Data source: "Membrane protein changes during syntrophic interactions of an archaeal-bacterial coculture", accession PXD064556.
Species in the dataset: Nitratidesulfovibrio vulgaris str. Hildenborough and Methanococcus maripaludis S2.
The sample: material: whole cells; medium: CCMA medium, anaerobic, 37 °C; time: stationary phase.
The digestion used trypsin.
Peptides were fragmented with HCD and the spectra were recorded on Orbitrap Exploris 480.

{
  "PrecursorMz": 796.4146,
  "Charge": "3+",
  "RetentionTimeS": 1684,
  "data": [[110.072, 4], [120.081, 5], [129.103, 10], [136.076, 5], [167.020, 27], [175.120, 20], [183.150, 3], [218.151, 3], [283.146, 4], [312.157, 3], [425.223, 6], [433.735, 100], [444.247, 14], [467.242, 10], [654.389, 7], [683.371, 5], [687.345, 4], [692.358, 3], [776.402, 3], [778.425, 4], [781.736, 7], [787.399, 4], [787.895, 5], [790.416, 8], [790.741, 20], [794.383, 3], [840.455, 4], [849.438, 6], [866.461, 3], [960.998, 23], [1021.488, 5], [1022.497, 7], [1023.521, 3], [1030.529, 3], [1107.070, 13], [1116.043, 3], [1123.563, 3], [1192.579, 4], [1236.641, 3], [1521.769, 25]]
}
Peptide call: YFRPTEVETLLGDPTRAHER (highly likely, 90%)
Modified residues: none; Precursor error: +8.0 ppm; Bonds covered: 7 of 19; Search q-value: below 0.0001; Species: Nitratidesulfovibrio vulgaris; Measured neutral mass: 2386.222 Da; Stretches of unproven order: Y1-R3, P4-E6, V7-E8, L11-D13, P14-E19
Annotation: y_1 = 175.120 | y_7 = 866.461 | y_7(2+) = 433.735 | y_12(2+) = 683.371 | y_17(2+) = 960.998 | b_3 = 467.242 | b_6 = 794.383 | b_8 = 1022.497 | b_9 = 1123.563 | b_10 = 1236.641 | b_13 = 1521.769 | b_19(2+) = 1107.070 | y_7-NH3 = 849.438 | y_7-NH3(2+) = 425.223 | y_9-NH3 = 1021.488 | y_18-NH3(2+) = 1030.529 | a_2 = 283.146 | precursor-H2O(3+) = 790.416 | precursor-NH3(3+) = 790.741 | imm H = 110.072 | imm F = 120.081 | imm Y = 136.076